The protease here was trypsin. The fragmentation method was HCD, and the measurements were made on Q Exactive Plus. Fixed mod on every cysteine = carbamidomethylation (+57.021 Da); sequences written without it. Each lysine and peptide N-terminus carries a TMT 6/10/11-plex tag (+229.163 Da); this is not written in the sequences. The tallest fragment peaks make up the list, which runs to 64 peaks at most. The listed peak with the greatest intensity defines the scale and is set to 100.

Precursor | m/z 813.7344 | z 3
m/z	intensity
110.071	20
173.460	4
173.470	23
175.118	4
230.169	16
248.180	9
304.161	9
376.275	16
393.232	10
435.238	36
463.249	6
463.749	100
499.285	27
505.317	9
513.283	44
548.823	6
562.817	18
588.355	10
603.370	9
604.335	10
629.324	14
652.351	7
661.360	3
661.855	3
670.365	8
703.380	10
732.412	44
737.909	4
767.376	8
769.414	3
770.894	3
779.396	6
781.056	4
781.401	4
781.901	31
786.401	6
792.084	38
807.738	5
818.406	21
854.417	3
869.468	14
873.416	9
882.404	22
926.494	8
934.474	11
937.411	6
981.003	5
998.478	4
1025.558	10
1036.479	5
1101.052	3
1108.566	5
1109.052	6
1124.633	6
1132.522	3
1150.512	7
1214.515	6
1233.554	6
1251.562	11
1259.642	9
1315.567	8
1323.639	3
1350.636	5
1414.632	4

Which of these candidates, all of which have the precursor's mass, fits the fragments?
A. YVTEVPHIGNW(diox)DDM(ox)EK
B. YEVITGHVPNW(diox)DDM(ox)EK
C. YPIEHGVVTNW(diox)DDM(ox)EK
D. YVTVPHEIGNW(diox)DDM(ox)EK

Which one? C, YPIEHGVVTNW(diox)DDM(ox)EK.

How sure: 90%
Matched peaks:
| m/z | ion |
|---|---|
| 376.275 | y1 +K |
| 505.317 | y2 +E |
| 652.351 | y3 +M(ox) |
| 767.376 | y4 +D |
| 882.404 | y5 +D |
| 1214.515 | y7 +NW(diox) |
| 1315.567 | y8 +T |
| 1414.632 | y9 +V |
| 393.232 | b1 +Y |
| 603.370 | b3 +PI |
| 732.412 | b4 +E |
| 869.468 | b5 +H |
| 435.238 | b5++ |
| 926.494 | b6 +G |
| 463.749 | b6++ |
| 1025.558 | b7 +V |
| 513.283 | b7++ |
| 1124.633 | b8 +V |
| 562.817 | b8++ |
| 670.365 | b10++ +TN |
| 779.396 | b11++ +W(diox) |
| 588.355 | y3-CH4SO |
| 703.380 | y4-CH4SO |
| 818.406 | y5-CH4SO |
| 1036.479 | y6-CH4SO |
| 1150.512 | y7-CH4SO |
| 1251.562 | y8-CH4SO |
| 1350.636 | y9-CH4SO |
| 604.335 | b9-H2O++ |
| 661.360 | b10-H2O++ |
| 110.071 | imm(H) |
| 230.169 | cleaved tag |